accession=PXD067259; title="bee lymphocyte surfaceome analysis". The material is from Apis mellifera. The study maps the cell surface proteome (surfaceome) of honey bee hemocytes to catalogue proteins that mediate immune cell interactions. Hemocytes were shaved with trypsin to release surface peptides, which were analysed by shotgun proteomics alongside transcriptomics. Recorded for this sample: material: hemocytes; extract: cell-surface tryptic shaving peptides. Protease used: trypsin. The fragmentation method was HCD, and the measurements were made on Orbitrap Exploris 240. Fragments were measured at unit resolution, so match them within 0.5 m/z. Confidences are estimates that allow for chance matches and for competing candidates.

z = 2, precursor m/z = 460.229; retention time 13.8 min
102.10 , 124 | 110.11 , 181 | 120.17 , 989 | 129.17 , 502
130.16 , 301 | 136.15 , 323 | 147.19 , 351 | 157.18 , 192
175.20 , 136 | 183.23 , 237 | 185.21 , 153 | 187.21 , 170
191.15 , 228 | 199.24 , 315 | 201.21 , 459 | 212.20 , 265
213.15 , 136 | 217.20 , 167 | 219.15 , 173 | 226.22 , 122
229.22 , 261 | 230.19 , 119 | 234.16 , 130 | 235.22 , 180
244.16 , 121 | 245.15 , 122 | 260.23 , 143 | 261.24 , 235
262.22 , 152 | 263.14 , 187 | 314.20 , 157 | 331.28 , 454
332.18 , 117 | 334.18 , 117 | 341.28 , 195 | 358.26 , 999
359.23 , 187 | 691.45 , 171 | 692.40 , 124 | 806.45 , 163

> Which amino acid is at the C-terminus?
Lysine (K).

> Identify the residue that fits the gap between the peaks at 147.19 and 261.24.
Here the gap is 114.05, a match for asparagine (N) with its residue mass of 114.04.

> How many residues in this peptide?
Residue count: 8.

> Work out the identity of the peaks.
147.19 is y1 | 261.24 is y2 | 358.26 is y3 | 691.45 is y6 | 806.45 is y7 | 229.22 is b2 | 129.17 is y1-H2O | 244.16 is y2-NH3 | 341.28 is y3-NH3 | 201.21 is a2 | 120.17 is immonium F | 359.23 is y3 isotope

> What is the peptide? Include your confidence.
IDFADPNK
Estimated probability: 0.99

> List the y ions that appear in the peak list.
y1, y2, y3, y6 and y7.

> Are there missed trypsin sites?
It has none.

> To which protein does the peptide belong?
Guanine nucleotide-binding protein G(I) subunit alpha (411704, A0A7M7TFD6), residues 94 to 101.